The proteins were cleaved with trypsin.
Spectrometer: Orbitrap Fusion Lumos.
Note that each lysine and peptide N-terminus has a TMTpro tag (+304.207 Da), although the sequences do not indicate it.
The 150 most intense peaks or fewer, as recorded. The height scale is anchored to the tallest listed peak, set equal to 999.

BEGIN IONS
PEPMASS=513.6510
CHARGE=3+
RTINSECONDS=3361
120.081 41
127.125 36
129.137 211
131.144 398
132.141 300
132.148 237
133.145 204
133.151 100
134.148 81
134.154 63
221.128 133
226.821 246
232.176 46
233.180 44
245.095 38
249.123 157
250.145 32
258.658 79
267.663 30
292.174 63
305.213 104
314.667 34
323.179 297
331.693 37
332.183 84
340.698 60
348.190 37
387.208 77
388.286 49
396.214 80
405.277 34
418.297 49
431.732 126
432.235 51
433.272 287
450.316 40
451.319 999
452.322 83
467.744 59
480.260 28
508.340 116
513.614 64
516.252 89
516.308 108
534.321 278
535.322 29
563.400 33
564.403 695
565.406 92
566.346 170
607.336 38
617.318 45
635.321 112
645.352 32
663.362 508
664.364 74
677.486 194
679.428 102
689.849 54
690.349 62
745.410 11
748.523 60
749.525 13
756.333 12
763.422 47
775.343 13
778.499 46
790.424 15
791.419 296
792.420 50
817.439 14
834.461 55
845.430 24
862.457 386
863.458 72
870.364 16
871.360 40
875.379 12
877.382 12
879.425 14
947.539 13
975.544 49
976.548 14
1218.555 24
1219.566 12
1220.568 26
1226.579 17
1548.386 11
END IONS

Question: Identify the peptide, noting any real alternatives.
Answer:
1) QTEQALLK | 0.99

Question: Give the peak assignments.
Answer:
reporter ion 127.125
reporter ion 129.137
reporter ion 131.144
reporter ion 132.141
reporter ion 132.148
reporter ion 133.145
reporter ion 133.151
reporter ion 134.148
reporter ion 134.154
intact tag 305.213
a1 405.277
b1 433.272
y1 451.319
y1+i 452.322
b2-H2O 516.308
b2 534.321
b2+i 535.322
y2 564.403
y2+i 565.406
b3-H2O 645.352
b3 663.362
b3+i 664.364
y3 677.486
y4 748.523
y4+i 749.525
a4 763.422
b4 791.419
b4+i 792.420
a5 834.461
b5-NH3 845.430
b5 862.457
b5+i 863.458
a6 947.539
b6 975.544
b6+i 976.548

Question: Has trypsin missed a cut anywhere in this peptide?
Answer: Missed sites: 0.

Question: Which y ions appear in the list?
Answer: y1, y2, y3 and y4.

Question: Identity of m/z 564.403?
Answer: You are looking at y2 at m/z 564.403, which corresponds to the last 2 residues (LK), charge 1+.